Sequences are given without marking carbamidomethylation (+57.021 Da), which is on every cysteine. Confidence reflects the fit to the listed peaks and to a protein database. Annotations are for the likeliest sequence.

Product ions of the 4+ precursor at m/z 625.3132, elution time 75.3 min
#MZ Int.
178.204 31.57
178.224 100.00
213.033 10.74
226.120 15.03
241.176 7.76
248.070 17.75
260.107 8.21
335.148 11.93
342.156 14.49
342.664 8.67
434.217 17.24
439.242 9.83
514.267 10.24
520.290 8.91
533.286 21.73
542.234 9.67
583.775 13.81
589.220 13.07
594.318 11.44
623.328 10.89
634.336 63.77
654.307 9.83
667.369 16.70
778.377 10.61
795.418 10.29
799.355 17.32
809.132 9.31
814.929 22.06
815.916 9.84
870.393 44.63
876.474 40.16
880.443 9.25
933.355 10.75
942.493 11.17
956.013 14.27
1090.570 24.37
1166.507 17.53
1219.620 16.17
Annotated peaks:
ion	m/z
y2	335.148
y3	434.217
y4	533.286
y5	634.336
y6	876.474
y8	1090.570
y9	1219.620
y13^2+	814.929
b2	248.070
b5	589.220
b7	799.355
b8	870.393
b11^2+	583.775
internal-PQ	226.120
internal-VC	260.107
internal-FGH	342.156
internal-PQALED	654.307
Best candidate: SCFGHPLAPQALEDVK(gg)TVVCR - confident
Modified residues: a diglycine remnant of ubiquitin on K16; Chemical formula: C107H172N32O33S2; Intensity explained: 52%; Backbone bonds with an ion: 12 of 20; Protein match: Mitochondrial Rho GTPase 2 (RHOT2, Q8IXI1); Protein positions: 215-235; Precursor neutral mass: 2497.224 Da

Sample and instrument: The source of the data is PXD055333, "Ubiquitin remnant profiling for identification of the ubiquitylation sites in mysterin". Sample source (organism): Homo sapiens. Conditions of this sample: strain: HEK293T; material: cells; genotype: mysterin ATPase mutant (K2426A/K2775A) overexpression; extract: K-ε-GG ubiquitin remnant peptide enrichment. Digestion enzyme: trypsin. Acquired on Orbitrap Fusion Lumos with HCD.